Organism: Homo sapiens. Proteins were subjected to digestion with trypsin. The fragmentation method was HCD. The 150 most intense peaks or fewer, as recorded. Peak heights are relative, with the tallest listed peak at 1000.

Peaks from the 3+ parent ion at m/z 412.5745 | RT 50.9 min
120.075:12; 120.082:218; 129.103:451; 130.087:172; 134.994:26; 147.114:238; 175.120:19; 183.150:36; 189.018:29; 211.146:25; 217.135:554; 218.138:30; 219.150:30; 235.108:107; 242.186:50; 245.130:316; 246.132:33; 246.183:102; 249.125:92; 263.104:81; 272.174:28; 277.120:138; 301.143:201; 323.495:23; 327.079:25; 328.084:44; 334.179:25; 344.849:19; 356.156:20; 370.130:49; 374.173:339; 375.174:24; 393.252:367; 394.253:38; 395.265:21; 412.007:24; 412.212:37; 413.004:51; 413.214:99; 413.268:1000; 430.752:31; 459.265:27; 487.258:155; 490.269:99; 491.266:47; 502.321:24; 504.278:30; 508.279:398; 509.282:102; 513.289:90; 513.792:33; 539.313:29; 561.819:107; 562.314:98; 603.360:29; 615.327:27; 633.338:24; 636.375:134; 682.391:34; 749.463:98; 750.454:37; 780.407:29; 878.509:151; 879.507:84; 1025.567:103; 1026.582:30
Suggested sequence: LPFEIKN(+0.98)FVK
Reliability: very high
Also possible: none in contention
PTMs: deamidation on N7 | Chemical formula: C61H94N12O15 | Precursor error: +4.5 ppm | Backbone bonds with an ion: 9 of 9 | From protein: Aspartate--tRNA ligase, mitochondrial (DARS2, Q6PI48) | Organism: Homo sapiens | Order not fixed by the main ion series: none
Assigned peaks: immonium F 120.082; y1-H2O 129.103; y1-NH3 130.087; y1 147.114; a2 183.150; b2 211.146; int. PF-CO 217.135; int. PF-CO isotope 218.138; int. N(+0.98)F-CO 235.108; int. IK 242.186; int. PF 245.130; int. PF isotope 246.132; y2 246.183; int. FE-CO 249.125; int. N(+0.98)F 263.104; int. FE 277.120; int. PFE 374.173; int. PFE isotope 375.174; y3 393.252; y3 isotope 394.253; y7-H2O 2+ 430.752; a4 459.265; b4 487.258; y4-H2O 490.269; y4 508.279; y4 isotope 509.282; y8 2+ 513.289; y8 2+ isotope 513.792; y9 2+ 561.819; y5 636.375; y6 749.463; y7 878.509; y7 isotope 879.507; y8 1025.567